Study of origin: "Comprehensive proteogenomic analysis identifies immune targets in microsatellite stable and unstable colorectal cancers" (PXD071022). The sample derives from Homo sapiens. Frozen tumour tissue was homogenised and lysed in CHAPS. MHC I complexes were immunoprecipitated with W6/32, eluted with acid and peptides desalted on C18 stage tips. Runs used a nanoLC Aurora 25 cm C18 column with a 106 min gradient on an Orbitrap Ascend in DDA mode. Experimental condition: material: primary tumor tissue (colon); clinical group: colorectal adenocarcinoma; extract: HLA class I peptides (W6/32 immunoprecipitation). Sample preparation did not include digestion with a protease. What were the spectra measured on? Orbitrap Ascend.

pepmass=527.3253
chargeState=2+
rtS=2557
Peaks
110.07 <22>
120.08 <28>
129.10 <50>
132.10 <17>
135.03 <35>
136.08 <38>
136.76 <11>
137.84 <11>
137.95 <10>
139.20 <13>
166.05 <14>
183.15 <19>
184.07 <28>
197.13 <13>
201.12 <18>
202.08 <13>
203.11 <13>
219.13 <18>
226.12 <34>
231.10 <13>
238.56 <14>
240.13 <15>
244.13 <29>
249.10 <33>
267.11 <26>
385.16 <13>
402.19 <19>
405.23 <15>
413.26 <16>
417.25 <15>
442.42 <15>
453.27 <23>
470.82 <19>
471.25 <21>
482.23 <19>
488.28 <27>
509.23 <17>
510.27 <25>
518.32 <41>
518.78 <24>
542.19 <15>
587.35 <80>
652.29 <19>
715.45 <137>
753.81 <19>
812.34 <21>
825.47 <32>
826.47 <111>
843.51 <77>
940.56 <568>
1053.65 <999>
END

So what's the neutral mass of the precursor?
The m/z less the proton mass (1.00728), all multiplied by 2, is 1052.636 Da.

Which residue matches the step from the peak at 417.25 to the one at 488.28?
They sit 71.03 apart, and that matches alanine (A) (residue mass 71.04).

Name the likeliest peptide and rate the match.
LPQKVAERL
ID confidence: 0.99

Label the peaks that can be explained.
132.10 y1+; 183.15 a2+; 413.26 y7-H2O++; 417.25 y3+; 453.27 b8-NH3++; 488.28 y4+; 518.32 p-H2O++; 587.35 y5+; 715.45 y6+; 826.47 y7-NH3+; 843.51 y7+; 940.56 y8+; 1053.65 p+